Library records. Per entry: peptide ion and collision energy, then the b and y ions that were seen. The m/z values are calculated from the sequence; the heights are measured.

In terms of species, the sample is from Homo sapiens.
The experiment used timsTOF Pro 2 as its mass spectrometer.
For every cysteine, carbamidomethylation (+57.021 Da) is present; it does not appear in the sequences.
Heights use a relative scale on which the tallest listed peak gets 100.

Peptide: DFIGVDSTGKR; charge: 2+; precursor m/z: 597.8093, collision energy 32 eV
263.103=7 b2;
303.214=5 y2;
360.235=6 y3;
376.187=13 b3;
433.208=8 b4;
461.283=6 y4;
532.277=5 b5;
548.315=24 y5;
647.304=4 b6;
663.342=30 y6;
762.410=24 y7;
819.432=100 y8;
932.516=21 y9

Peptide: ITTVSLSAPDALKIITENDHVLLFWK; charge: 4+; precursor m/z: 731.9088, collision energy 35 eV
333.192=83 y2;
415.255=93 b4;
593.345=86 y4;
706.429=61 y5;
805.497=13 y6;
814.446=87 y13(2+);
878.493=100 y14(2+);
1076.594=54 y18(2+);
1155.628=66 y20(2+);
1166.642=29 b22(2+);
1300.668=74 y10

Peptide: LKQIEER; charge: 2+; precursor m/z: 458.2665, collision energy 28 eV
304.162=3 y2;
370.245=15 b3;
433.204=37 y3;
546.288=72 y4;
674.347=100 y5;
802.442=14 y6

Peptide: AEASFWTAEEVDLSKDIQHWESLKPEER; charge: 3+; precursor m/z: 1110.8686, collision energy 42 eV
530.257=47 y4;
658.352=48 y5;
692.304=18 b6;
793.352=59 b7;
858.468=39 y7;
1055.532=46 y17(2+);
1105.066=56 y18(2+);
1169.587=88 y19(2+);
1237.069=62 b21(2+);
1269.627=82 y21(2+);
1320.151=100 y22(2+);
1336.569=41 b12

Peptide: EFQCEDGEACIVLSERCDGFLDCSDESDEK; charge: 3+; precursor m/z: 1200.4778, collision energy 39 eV
405.177=54 b3;
694.250=38 b5;
916.857=7 y15(2+);
969.347=20 y8;
981.378=36 y16(2+);
1024.894=49 y17(2+);
1084.374=16 y9;
1128.454=100 b19(2+);
1130.970=64 y19(2+);
1197.458=56 y10;
1201.988=18 b20(2+);
1267.528=36 y21(2+);
1561.609=98 b26(2+)

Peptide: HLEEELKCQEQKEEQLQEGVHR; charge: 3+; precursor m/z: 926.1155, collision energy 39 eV
380.193=48 b3;
468.268=75 y4;
509.235=38 b4;
676.849=59 y11(2+);
712.827=77 b11(2+);
725.369=44 y6;
740.879=64 y12(2+);
751.362=100 b6;
838.453=53 y7;
841.396=69 b13(2+);
879.457=19 b7;
905.917=65 b14(2+);
949.445=56 y15(2+);
966.512=11 y8;
1199.077=43 y19(2+);
1224.597=35 y10;
1263.598=39 y20(2+);
1320.140=59 y21(2+);
1352.692=34 y11

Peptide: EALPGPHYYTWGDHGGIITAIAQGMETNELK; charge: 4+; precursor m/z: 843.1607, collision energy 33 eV
389.239=37 y3;
503.282=74 y4;
560.769=100 y10(2+);
604.330=68 y5;
733.373=39 y6;
841.373=55 b15(2+);
864.413=19 y7;
865.420=46 b8;
869.884=59 b16(2+);
921.435=63 y8;
926.426=49 b17(2+);
1033.492=15 b19(2+);
1049.493=23 y9;
1069.010=39 b20(2+);
1120.530=18 y10;
1125.553=67 b21(2+);
1161.071=31 b22(2+);
1233.614=49 y11;
1253.611=10 b24(2+)

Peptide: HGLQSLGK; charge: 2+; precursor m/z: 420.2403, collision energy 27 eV
195.088=21 b2;
204.134=21 y2;
308.172=49 b3;
317.218=18 y3;
404.250=44 y4;
436.230=51 b4;
523.262=57 b5;
532.309=56 y5;
636.346=20 b6;
645.393=15 y6;
693.368=9 b7;
702.414=100 y7

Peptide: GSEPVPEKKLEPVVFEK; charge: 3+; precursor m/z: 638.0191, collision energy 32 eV
276.155=53 y2;
359.710=43 y6(2+);
423.224=26 y3;
470.225=31 b5;
522.292=24 y4;
608.869=69 y10(2+);
673.390=25 y11(2+);
695.882=20 b13(2+);
718.413=45 y6;
721.916=100 y12(2+);
771.451=11 y13(2+);
818.951=36 b15(2+);
819.977=29 y14(2+);
847.456=29 y7;
884.498=47 y15(2+);
952.510=25 b9;
960.540=31 y8;
1088.635=46 y9;
1216.730=12 y10;
1442.825=26 y12

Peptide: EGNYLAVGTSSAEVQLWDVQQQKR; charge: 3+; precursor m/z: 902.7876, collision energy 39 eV
301.114=42 b3;
464.178=70 b4;
559.331=49 y4;
577.262=42 b5;
747.367=39 b7;
786.458=33 y6;
901.463=7 y15(2+);
901.485=15 y7;
905.436=55 b9;
951.987=54 y16(2+);
980.498=82 y17(2+);
1030.032=44 y18(2+);
1065.551=100 y19(2+);
1087.564=49 y8;
1122.093=94 y20(2+);
1203.624=57 y21(2+);
1427.775=29 y11

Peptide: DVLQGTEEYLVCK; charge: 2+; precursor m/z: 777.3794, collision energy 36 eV
215.103=49 b2;
307.143=100 y2;
328.187=38 b3;
406.212=63 y3;
456.245=48 b4;
513.267=38 b5;
519.296=22 y4;
614.314=27 b6;
682.359=42 y5;
743.357=30 b7;
811.402=66 y6;
872.400=37 b8;
940.444=40 y7;
1035.463=17 b9;
1041.492=34 y8;
1098.514=69 y9;
1148.547=13 b10;
1226.572=15 y10;
1339.656=24 y11